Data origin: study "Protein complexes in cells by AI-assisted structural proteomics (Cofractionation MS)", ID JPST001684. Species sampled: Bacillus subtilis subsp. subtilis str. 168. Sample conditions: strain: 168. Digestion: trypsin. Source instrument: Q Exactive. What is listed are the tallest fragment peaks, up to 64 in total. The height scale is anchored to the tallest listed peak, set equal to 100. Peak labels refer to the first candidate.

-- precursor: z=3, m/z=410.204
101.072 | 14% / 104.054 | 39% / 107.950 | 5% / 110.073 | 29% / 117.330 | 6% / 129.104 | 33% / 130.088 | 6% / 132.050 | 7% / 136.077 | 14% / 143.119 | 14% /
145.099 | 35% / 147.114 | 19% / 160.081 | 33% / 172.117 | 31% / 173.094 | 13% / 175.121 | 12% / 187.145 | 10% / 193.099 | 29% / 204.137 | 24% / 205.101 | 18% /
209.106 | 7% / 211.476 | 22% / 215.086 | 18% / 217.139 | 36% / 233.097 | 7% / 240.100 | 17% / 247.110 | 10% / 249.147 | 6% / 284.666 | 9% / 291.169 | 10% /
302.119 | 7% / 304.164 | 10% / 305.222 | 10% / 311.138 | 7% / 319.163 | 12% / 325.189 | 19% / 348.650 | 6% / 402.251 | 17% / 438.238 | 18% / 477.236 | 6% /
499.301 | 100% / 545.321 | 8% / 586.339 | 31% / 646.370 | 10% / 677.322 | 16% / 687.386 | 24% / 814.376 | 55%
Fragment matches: 147.114 is y1 +K; 204.137 is y2 +G; 291.169 is y3 +S; 477.236 is y5 +DA; 677.322 is y7 +AE; 814.376 is y8 +H; 129.104 is y1-H2O; 130.088 is y1-NH3; 173.094 is y4-NH3++; 217.139 is a2; 104.054 is M immonium; 110.073 is H immonium
Match: MIAVHAEDASGK
Assignment confidence: 99%
Modifications: none
Elemental formula: C51H85N15O18S
From protein: Peptide deformylase 2 (defB, Q45495)
Order not fixed by the main ion series: M1-V4, A6-E7, D8-A9